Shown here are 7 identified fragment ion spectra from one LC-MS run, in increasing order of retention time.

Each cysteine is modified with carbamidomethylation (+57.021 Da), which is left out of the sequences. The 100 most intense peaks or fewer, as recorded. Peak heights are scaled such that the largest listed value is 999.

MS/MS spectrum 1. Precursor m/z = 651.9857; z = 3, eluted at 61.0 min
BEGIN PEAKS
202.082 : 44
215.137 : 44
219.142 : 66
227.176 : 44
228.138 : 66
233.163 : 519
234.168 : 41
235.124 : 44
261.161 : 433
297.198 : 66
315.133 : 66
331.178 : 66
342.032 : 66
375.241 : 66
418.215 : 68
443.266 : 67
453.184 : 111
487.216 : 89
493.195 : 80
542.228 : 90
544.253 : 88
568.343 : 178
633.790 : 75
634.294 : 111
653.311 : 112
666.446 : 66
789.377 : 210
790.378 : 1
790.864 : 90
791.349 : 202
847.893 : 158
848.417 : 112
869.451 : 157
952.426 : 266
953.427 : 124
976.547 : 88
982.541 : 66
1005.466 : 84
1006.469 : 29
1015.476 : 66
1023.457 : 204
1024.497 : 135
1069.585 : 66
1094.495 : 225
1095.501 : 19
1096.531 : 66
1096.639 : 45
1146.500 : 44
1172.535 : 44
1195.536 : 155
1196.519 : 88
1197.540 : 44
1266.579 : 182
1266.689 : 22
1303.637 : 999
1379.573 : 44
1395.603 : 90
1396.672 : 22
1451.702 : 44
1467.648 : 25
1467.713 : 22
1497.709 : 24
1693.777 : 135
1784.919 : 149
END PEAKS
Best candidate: LFLNAEATAAYHFSNER
ID confidence: confident
Elemental formula: C88H128N24O27 | Intensity explained: 42% | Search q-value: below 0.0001 | Observed mass: 1952.935 Da
What each peak is:
789.377: y6
952.426: y7 +Y
1023.457: y8 +A
1094.495: y9 +A
1195.536: y10 +T
1266.579: y11 +A
633.790: y11++
1395.603: y12 +E
790.864: y14++ +NA
1693.777: y15 +L
261.161: b2 +LF
487.216: y4-H2O
634.294: y5-H2O
1005.466: y8-H2O
233.163: a2
234.168: a2 iso1
790.378: y6 iso1
953.427: y7 iso1
1006.469: y8-H2O iso1
1095.501: y9 iso1

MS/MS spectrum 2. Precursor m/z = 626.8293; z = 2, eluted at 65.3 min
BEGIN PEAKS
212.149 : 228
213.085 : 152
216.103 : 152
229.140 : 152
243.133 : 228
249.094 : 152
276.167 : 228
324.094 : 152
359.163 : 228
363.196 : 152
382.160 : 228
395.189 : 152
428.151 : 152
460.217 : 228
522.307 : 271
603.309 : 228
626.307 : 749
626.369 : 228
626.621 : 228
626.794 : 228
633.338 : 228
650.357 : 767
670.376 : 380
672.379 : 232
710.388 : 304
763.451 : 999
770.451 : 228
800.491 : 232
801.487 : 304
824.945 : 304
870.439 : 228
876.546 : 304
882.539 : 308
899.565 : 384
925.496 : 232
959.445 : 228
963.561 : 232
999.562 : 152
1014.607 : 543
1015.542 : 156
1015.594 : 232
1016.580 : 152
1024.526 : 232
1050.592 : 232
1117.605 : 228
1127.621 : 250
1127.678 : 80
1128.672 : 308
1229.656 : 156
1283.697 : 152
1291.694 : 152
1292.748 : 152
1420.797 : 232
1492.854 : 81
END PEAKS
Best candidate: DSSSLIQFVTR
ID confidence: confident
Elemental formula: C54H89N15O19 | Intensity explained: 25% | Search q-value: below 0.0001 | Observed mass: 1251.644 Da
What each peak is:
276.167: y2 +TR
522.307: y4 +FV
650.357: y5 +Q
763.451: y6 +I
876.546: y7 +L
963.561: y8 +S
1050.592: y9 +S
603.309: b6
633.338: y5-NH3

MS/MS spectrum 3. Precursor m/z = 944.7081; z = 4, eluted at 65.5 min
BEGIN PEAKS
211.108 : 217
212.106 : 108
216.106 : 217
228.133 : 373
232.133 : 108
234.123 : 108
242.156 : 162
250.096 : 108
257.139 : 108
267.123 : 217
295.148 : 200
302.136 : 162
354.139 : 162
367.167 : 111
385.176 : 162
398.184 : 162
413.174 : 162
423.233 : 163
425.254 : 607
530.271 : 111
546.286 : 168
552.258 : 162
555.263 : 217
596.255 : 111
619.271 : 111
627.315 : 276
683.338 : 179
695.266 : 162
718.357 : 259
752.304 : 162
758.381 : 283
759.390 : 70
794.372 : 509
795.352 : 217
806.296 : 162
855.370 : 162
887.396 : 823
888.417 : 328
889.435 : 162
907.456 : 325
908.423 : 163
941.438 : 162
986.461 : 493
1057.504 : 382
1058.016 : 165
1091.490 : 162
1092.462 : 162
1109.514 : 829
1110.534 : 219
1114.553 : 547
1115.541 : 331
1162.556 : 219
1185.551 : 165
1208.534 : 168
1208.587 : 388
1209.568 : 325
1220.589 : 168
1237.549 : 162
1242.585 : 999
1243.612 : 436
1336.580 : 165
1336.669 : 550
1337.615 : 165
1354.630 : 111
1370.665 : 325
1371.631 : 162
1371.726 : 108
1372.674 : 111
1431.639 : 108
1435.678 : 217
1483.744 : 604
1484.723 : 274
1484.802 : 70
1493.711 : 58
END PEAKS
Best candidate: VWHENQISDVQVQVSQNTEALQGAQVEMSDLHR
ID confidence: confident
Elemental formula: C159H251N49O56S | Intensity explained: 54% | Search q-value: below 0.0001 | Observed mass: 3774.803 Da
What each peak is:
425.254: y3 +LHR
627.315: y5 +SD
887.396: y7 +EM
986.461: y8 +V
1114.553: y9 +Q
1185.551: y10 +A
1242.585: y11 +G
1370.665: y12 +Q
1483.744: y13 +L
1057.504: y19++
1220.589: y22++ +VQV
552.258: b4
794.372: b6 +NQ
907.456: b7 +I
1109.514: b9 +SD
555.263: b9++
1208.587: b10 +V
1435.678: b12 +QV
718.357: b12++
295.148: y2-NH3
941.438: y17-NH3++
1162.556: y21-NH3++
889.435: b7-H2O
1091.490: b9-H2O
1092.462: b9-NH3
228.133: int VQ
302.136: int SDV

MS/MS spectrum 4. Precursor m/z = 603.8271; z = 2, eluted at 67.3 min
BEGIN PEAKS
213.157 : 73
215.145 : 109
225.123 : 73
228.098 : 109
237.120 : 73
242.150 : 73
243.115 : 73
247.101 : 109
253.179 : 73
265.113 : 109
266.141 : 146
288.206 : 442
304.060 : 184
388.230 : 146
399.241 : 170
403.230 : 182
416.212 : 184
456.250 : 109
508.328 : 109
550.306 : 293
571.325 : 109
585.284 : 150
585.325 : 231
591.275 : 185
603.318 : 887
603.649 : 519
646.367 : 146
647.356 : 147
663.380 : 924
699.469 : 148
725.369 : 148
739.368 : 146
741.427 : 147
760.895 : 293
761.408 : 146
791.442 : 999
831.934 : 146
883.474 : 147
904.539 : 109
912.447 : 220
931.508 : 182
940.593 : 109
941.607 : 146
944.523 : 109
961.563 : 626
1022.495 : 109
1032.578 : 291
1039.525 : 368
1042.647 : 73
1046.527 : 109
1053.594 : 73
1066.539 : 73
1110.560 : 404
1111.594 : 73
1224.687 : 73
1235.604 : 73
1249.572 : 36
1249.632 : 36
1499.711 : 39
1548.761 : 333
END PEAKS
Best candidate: SSAGLQIFDLR
ID confidence: confident
Elemental formula: C53H87N15O17 | Intensity explained: 37% | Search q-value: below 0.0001 | Observed mass: 1205.640 Da
What each peak is:
288.206: y2 +LR
403.230: y3 +D
550.306: y4 +F
663.380: y5 +I
791.442: y6 +Q
904.539: y7 +L
961.563: y8 +G
1032.578: y9 +A
416.212: b5
646.367: y5-NH3
944.523: y8-NH3
228.098: b3-H2O
242.150: int LQ

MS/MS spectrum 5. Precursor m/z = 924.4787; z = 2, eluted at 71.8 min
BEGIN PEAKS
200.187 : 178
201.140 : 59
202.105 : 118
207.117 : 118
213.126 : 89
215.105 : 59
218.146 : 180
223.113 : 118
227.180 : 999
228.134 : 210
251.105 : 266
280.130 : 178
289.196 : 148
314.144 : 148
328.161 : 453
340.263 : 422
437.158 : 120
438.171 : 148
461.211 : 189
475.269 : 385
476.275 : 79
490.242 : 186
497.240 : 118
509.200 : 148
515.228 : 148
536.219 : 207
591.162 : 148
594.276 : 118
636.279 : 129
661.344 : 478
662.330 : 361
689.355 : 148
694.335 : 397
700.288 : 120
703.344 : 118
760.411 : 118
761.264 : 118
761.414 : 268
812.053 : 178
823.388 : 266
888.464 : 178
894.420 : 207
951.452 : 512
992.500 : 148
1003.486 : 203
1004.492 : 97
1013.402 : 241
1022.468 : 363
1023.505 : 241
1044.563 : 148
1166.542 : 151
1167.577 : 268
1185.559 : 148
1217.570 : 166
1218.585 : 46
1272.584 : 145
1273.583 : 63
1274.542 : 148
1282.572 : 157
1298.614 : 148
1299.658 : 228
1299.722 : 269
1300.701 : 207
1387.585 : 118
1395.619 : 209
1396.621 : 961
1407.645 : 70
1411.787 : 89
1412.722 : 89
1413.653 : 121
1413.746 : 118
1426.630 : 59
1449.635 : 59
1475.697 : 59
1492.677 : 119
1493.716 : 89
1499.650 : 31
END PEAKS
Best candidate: LIILNDYDQVGEWAAK
ID confidence: fairly confident
Elemental formula: C85H130N20O26 | Intensity explained: 23% | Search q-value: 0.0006 | Observed mass: 1846.943 Da
What each peak is:
218.146: y2 +AK
475.269: y4 +WA
661.344: y6 +GE
760.411: y7 +V
888.464: y8 +Q
1003.486: y9 +D
1166.542: y10 +Y
1395.619: y12 +ND
227.180: b2 +LI
340.263: b3 +I
476.275: y4 iso1
1004.492: y9 iso1

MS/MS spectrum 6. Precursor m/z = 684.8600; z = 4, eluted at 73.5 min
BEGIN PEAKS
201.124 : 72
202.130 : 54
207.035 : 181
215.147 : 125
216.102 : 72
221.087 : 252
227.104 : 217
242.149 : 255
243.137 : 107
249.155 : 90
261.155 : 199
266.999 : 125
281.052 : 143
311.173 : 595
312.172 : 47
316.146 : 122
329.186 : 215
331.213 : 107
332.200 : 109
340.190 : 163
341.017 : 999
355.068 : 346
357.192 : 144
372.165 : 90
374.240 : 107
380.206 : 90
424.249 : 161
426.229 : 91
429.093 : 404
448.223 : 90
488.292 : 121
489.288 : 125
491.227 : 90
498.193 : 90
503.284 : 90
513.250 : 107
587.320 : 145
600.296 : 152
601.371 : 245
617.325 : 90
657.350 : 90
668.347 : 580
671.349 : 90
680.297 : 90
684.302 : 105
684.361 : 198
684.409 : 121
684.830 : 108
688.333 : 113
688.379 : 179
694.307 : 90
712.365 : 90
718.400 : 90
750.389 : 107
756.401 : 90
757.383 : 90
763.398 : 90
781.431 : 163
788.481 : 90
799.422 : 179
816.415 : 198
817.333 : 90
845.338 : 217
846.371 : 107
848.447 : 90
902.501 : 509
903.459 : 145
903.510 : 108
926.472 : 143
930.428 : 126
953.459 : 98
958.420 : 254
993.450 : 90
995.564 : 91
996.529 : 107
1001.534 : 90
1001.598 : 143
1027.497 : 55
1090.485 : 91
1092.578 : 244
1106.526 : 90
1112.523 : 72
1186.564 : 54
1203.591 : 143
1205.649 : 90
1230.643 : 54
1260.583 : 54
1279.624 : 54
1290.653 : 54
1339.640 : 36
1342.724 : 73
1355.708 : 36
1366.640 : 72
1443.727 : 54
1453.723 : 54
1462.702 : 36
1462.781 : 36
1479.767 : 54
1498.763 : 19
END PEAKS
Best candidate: LQSIPEINEQLEHLYLQANEINK
ID confidence: confident
Elemental formula: C121H194N32O40 | Intensity explained: 23% | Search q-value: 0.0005 | Observed mass: 2735.411 Da
What each peak is:
261.155: y2 +NK
374.240: y3 +I
503.284: y4 +E
617.325: y5 +N
816.415: y7 +QA
1092.578: y9 +YL
1205.649: y10 +L
1342.724: y11 +H
242.149: b2 +LQ
329.186: b3 +S
781.431: b7
243.137: y4-H2O++
600.296: y5-NH3
1453.723: y12-H2O
848.447: y14-NH3++
311.173: b3-H2O
424.249: b4-H2O
757.383: b13-H2O++
340.190: int IPE

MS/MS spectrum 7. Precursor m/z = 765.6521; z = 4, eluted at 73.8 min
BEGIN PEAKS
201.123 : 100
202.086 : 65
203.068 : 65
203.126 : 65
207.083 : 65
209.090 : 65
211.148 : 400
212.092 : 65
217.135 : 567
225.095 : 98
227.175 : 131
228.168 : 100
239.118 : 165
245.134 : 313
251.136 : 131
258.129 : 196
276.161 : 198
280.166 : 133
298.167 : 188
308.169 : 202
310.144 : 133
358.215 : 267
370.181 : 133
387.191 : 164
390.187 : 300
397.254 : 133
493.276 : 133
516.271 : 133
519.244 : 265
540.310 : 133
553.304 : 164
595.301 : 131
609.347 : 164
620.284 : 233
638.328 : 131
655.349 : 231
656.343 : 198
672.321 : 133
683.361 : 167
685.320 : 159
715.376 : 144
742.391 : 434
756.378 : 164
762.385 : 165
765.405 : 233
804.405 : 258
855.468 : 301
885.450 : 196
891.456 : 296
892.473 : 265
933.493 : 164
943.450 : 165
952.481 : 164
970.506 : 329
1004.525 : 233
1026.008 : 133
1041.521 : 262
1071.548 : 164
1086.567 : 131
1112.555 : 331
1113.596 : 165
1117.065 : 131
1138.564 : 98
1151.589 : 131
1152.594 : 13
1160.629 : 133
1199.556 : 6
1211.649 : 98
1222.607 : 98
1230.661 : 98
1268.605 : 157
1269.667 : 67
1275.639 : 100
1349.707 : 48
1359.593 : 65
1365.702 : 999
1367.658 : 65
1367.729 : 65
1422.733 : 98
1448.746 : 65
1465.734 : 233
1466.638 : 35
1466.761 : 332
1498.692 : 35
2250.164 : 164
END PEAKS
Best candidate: NSPLVGELSLFDIAHTPGVAADLSHIETR
ID confidence: fairly confident
Elemental formula: C135H215N37O44 | Intensity explained: 32% | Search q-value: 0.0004 | Observed mass: 3058.579 Da
What each peak is:
655.349: y5
742.391: y6 +S
855.468: y7 +L
970.506: y8 +D
1041.521: y9 +A
1112.555: y10 +A
1211.649: y11 +V
1365.702: y13 +PG
683.361: y13++
1466.761: y14 +T
2250.164: y21
202.086: b2 +NS
387.191: y3-H2O
251.136: y4-NH3++
638.328: y5-NH3
952.481: y8-H2O
1448.746: y14-H2O
1117.065: y21-NH3++
493.276: b5-H2O
1367.729: b13-H2O

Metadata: Material from Oncorhynchus mykiss was analysed. Posterior intestinal mucosa scraped, pooled from 3 fish, lysed in urea/thiourea/CHAPS buffer, FASP digestion with trypsin/Lys-C, iRT peptides spiked; microflow C18 LC on TripleTOF 5600+, information-dependent acquisition (Top-40) for library, SWATH for quantification. Experimental condition: material: posterior intestinal mucosa; treatment: mock exposure (sterile tryptic soya broth); time: 3 days post exposure; extract: FASP tryptic digest. The proteins had been digested by trypsin. Acquisition was done on TripleTOF 5600.